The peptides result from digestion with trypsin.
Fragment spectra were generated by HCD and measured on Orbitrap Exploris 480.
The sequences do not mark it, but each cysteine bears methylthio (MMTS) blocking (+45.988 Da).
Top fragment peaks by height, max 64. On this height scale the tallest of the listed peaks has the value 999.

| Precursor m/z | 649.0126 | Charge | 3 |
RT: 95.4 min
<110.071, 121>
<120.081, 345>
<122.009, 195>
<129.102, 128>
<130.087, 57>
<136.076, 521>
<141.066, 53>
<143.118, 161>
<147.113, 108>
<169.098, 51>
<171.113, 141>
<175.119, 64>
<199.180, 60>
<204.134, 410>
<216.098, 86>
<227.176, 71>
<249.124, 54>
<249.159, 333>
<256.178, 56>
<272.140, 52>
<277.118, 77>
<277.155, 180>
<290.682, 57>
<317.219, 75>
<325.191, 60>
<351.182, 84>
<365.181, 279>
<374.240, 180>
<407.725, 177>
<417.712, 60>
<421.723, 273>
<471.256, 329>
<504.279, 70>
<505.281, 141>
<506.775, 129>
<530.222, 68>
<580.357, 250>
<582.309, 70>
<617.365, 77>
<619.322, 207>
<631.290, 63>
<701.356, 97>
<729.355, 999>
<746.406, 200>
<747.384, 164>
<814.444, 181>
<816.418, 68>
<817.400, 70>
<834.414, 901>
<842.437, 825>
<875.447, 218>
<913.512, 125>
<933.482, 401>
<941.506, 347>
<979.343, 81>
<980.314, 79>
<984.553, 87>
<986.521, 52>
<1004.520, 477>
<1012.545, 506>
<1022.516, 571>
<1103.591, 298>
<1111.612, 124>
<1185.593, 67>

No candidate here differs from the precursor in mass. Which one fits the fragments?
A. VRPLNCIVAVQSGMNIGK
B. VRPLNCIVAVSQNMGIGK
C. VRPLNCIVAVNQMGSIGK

B; VRPLNCIVAVSQNMGIGK. b and y ions matched to peaks: 21 for A, 24 for B and 20 for C.

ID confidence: very strong, 99%
Peak assignments:
- b6, 729.355
- y8, 834.414
- b7, 842.437
- b9, 1012.545
- y10, 1004.520
- y2, 204.134
- y9, 933.482
- b8, 941.506
- b2-NH3²⁺, 120.081
- b8²⁺, 471.256
- y11, 1103.591
- b6²⁺, 365.181
- b7²⁺, 421.723
- b5, 580.357
- y6, 619.322
- a7, 814.444
- y4, 374.240
- y7, 747.384
- int VA-CO, 143.118
- int VA, 171.113
- y5, 505.281
- b9²⁺, 506.775
- y1-H2O, 129.102
- a8, 913.512
- b10, 1111.612
- y1, 147.113
- a6, 701.356
- a9, 984.553
- int SQ, 216.098
- y3, 317.219
- y8²⁺, 417.712
- b5²⁺, 290.682
- y1-NH3, 130.087
- b2, 256.178